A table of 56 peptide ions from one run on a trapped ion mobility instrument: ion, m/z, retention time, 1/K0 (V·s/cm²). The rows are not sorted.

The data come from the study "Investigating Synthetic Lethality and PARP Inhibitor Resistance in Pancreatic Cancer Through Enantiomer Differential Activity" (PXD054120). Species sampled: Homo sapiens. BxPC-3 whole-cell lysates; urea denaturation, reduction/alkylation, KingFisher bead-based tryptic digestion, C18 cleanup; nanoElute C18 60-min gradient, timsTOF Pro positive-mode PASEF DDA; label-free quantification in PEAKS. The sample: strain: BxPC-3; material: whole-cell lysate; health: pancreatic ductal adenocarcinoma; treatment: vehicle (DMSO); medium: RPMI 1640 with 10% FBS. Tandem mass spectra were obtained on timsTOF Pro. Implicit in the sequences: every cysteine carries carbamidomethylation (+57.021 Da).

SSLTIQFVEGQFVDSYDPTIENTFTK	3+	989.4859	58.8	1.058
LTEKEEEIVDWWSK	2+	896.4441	40.0	1.121
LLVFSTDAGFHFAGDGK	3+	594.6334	58.1	0.871
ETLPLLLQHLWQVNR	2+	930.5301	52.4	1.167
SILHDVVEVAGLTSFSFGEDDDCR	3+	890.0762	58.8	0.956
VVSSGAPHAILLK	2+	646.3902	24.4	1.006
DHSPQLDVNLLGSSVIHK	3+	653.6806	37.3	0.923
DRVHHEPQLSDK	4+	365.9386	7.9	0.711
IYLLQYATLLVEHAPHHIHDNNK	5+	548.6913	44.5	0.841
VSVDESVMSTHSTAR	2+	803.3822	21.7	1.066
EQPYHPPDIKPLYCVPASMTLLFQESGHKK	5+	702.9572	44.1	1.016
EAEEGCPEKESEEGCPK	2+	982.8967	13.7	1.092
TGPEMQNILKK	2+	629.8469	23.6	0.946
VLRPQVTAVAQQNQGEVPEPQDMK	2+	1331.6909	30.2	1.271
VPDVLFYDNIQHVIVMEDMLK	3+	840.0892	57.4	0.961
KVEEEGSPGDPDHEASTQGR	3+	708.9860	13.5	0.856
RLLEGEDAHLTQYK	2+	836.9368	23.1	1.088
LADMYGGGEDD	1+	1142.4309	27.9	1.414
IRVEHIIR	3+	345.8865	17.5	0.726
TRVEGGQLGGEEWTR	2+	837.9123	23.6	1.049
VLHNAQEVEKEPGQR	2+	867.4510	14.2	1.117
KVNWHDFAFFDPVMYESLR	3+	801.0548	50.9	0.933
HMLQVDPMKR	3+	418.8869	19.8	0.746
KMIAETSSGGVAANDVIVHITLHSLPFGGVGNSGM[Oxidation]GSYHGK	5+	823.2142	42.1	1.057
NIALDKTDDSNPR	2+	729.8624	17.4	1.021
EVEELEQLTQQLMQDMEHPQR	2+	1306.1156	56.9	1.370
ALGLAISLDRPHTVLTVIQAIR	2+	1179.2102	48.4	1.347
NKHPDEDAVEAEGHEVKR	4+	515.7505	13.7	0.777
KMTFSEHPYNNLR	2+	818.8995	21.5	1.053
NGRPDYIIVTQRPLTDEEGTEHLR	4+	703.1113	29.6	0.929
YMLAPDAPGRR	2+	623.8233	21.7	0.921
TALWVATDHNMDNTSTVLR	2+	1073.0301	35.9	1.233
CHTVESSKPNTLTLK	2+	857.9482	16.9	1.101
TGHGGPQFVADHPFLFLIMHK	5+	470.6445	43.4	0.803
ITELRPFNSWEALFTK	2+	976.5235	49.2	1.190
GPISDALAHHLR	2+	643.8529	25.6	0.980
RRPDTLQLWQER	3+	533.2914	25.3	0.787
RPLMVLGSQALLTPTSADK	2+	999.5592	38.5	1.205
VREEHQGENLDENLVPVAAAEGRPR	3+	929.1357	26.8	1.126
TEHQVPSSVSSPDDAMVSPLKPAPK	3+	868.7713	27.9	1.071
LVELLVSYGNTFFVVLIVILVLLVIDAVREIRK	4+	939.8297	59.0	1.153
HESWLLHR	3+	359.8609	19.2	0.694
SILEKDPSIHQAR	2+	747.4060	18.0	1.027
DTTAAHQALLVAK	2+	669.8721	22.5	1.032
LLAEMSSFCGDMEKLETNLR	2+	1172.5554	48.3	1.292
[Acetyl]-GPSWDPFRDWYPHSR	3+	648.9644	41.8	0.866
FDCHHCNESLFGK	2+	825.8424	20.9	1.068
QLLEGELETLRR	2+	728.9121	33.1	1.050
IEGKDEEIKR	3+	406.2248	7.7	0.749
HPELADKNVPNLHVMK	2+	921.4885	23.8	1.155
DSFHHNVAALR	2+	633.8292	17.3	0.927
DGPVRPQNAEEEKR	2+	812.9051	12.3	1.031
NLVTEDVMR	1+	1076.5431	28.9	1.248
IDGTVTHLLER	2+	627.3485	29.9	0.951
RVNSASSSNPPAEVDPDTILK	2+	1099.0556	30.6	1.189
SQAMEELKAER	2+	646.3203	17.7	0.946